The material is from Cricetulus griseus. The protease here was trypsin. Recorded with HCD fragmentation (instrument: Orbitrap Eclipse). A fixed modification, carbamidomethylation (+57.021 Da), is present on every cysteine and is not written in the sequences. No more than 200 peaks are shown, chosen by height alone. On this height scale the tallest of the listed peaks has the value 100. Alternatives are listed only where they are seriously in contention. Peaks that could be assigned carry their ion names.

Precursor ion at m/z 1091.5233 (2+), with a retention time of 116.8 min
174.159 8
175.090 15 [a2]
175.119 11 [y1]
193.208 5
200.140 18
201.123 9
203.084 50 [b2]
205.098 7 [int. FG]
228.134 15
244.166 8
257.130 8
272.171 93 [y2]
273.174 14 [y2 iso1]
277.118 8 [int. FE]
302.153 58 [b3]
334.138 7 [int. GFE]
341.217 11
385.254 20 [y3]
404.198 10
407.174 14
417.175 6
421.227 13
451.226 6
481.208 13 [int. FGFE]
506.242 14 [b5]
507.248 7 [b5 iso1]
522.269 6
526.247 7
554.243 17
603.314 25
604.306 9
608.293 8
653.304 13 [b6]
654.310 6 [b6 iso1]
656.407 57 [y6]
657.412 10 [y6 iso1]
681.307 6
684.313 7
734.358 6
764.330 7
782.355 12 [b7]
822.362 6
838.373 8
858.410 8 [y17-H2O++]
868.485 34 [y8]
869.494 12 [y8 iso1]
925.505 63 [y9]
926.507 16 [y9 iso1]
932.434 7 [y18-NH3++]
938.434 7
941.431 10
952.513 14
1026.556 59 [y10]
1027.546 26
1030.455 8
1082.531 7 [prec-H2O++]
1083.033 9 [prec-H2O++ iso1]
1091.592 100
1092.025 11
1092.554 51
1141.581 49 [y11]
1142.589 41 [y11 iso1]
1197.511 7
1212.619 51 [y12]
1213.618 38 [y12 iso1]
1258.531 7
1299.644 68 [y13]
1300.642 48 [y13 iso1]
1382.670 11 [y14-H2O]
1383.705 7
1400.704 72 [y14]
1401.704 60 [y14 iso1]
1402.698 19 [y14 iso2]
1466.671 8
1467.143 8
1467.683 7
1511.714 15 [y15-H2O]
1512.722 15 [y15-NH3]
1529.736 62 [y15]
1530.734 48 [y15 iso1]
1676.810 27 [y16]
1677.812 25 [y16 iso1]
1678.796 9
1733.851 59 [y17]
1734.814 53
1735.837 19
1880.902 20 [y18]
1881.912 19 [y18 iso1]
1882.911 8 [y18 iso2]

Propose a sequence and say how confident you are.
#1 MAVFGFETSADTGPDGTLLPR - 99%

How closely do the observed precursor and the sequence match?
Computed m/z 1091.5279, giving -4.2 ppm error.

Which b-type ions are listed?
b2, b3, b5, b6 and b7.

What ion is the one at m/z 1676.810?
The peak at m/z 1676.810 comes from y16, that is, the last 16 residues (FETSADTGPDGTLLPR), charge 1+.

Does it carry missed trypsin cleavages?
Missed cleavages: none.